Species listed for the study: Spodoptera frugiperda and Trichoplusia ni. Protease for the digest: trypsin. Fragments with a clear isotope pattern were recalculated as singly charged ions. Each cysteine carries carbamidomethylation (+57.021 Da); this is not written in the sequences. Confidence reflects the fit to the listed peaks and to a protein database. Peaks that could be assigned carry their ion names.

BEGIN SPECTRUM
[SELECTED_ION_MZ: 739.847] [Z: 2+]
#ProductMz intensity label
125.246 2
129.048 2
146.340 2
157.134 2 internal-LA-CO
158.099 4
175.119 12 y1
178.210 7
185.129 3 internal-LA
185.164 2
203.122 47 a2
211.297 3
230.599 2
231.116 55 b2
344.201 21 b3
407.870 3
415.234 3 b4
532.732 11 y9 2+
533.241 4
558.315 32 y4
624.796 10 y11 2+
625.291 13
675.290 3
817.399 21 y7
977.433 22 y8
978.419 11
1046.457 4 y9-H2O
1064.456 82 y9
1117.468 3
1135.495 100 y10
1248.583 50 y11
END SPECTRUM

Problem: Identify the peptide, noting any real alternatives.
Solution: {"MVLASCGSDHFVR": "99%"}

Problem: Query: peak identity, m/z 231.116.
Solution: At m/z 231.116: b2, corresponding to the first 2 residues (MV), charge 1+.

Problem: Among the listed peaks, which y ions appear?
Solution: y1, y4, y7, y8, y9, y10 and y11.